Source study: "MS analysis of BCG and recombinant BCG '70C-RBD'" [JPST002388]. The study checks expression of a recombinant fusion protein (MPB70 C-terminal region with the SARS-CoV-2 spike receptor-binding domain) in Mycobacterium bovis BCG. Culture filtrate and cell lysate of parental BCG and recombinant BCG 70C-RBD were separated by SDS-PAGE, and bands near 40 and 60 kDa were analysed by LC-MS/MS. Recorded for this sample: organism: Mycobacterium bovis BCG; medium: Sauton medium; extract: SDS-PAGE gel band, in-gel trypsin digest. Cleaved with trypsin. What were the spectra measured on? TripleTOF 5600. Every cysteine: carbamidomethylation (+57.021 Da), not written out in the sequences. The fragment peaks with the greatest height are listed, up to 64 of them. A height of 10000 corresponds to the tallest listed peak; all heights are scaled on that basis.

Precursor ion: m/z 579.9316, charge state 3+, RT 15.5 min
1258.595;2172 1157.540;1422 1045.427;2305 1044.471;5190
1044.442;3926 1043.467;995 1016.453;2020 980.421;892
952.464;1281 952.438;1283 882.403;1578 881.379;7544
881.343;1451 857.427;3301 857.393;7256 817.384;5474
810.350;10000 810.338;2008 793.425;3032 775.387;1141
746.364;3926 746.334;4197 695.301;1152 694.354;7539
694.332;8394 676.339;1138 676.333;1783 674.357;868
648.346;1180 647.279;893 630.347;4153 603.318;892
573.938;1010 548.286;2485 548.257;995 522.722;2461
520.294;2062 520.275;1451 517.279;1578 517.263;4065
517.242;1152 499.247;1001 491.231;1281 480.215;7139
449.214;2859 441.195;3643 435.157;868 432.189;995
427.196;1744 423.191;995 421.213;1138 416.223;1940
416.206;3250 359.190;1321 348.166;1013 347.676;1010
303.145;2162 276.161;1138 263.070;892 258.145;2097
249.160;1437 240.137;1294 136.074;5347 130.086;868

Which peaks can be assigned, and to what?
  130.09 y1-NH3
  136.07 immonium Y
  258.15 y2-H2O
  263.07 internal M(+15.99)D
  276.16 y2
  303.15 b2-NH3
  347.68 y6^2
  348.17 b5^2
  359.19 y3-CH4SO
  421.21 a3
  423.19 y3
  432.19 b3-NH3
  435.16 internal TGM(+15.99)E
  441.20 b7^2
  449.21 b3
  480.22 y4
  517.26 y5-CH4SO
  520.29 a4
  522.72 b8^2
  548.29 b4
  573.94 precursor-H2O^3
  630.35 y6-CH4SO
  676.33 y6-H2O
  694.35 y6
  695.30 b5
  810.35 b6
  817.38 b7-CH4SO
  857.39 y7
  881.38 b7
  1016.45 a8
  1043.47 y9
  1044.44 b8
  1157.54 b9
  1258.60 b10

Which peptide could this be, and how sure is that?
YREVM(+15.99)DAYLTGM(+15.99)EK (very high)

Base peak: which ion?
m/z: 810.350 | Ion: b6 | Description: the first 6 residues (YREVMD), charge 1+

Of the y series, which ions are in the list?
y2, y3, y4, y6, y7 and y9.

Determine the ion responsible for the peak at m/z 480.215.
The peak at m/z 480.215 is the ion y4, which here means the last 4 residues (GMEK), charge 1+.